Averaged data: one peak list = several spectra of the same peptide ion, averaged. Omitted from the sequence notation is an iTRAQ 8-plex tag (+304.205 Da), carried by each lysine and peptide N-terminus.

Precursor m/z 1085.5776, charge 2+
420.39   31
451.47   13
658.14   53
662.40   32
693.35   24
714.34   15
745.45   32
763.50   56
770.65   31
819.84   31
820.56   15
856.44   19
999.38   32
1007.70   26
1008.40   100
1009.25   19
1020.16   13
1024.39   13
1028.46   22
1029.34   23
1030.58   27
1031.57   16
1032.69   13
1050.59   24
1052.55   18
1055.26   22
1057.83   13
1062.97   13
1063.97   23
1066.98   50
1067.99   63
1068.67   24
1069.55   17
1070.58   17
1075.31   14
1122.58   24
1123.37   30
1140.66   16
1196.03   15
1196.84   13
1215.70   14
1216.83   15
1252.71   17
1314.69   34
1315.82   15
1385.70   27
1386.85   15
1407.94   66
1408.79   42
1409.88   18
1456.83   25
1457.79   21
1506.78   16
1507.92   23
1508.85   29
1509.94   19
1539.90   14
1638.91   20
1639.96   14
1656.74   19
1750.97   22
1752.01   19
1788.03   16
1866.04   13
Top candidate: DLETPGLANVAATVMNLH, 50%; DIETPGLANVAATVMNLH, 50%
Annotated peaks (best match): y6 = 714.34, y8 +AA = 856.44, y11 +ANV = 1140.66, y14 +PGL = 1407.94, y15 +T = 1508.85, y16++ +E = 819.84, y17 +L = 1750.97, b1 +D = 420.39, b3 +LE = 662.40, b4 +T = 763.50, b7 +PGL = 1030.58, b9 +AN = 1215.70, b10 +V = 1314.69, b11 +A = 1385.70, b12 +A = 1456.83, b15 +TVM = 1788.03, y10-NH3 = 1052.55, y11-H2O = 1122.58, b4-H2O = 745.45, b13-H2O = 1539.90, b14-H2O = 1638.91, b7 iso1 = 1031.57, b10 iso1 = 1315.82, b11 iso1 = 1386.85, y14 iso1 = 1408.79, b12 iso1 = 1457.79, y15 iso1 = 1509.94, y17 iso1 = 1752.01

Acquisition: This sample is of Arabidopsis thaliana origin. Note that fragmentation was by CID. Low-resolution MS/MS; allow 0.5 m/z on fragment masses.